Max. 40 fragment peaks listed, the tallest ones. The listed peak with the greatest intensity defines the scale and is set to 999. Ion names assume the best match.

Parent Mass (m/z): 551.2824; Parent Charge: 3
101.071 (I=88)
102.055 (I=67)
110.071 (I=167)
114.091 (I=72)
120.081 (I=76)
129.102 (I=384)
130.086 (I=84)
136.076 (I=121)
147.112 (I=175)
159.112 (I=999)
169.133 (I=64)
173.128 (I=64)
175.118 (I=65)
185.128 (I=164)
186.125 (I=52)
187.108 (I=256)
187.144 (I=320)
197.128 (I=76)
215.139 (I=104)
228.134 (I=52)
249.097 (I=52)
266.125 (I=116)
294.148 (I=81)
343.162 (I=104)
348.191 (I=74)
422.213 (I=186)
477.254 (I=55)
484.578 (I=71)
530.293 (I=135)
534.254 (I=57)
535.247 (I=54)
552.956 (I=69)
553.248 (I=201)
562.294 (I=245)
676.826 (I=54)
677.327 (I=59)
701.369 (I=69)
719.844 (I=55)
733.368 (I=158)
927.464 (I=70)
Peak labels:
m/z 147.11: y1 +K
m/z 294.15: y2 +M[Oxidation]
m/z 927.46: y7
m/z 562.29: y9++ +PV
m/z 676.83: y11++ +ND
m/z 733.37: y12++ +I
m/z 187.11: b2 +SV
m/z 129.10: y1-H2O
m/z 130.09: y1-NH3
m/z 530.29: y9-CH4SO++
m/z 701.37: y12-CH4SO++
m/z 159.11: a2
m/z 169.13: internal-PV-CO
m/z 197.13: internal-PV
m/z 228.13: internal-IN
m/z 343.16: internal-IND
m/z 535.25: internal-YKEN
m/z 102.06: imm E
m/z 136.08: imm Y
m/z 677.33: y11++ iso1
Interpretation: SVINDPVYKENVM[Oxidation]K
Reliability: very likely, 90%
Runners-up: none in contention
Modifications: oxidation on M13; Chemical formula: C72H118N18O24S; Precursor error: -2.0 ppm; Backbone bonds with an ion: 6 of 13; Taxon: Homo sapiens; Stretches of unproven order: S1-V2, N4-D5, P6-V7, Y8-V12

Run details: The sample under study is from Homo sapiens. The peptides result from digestion with trypsin. The technique used to fragment the peptides was HCD.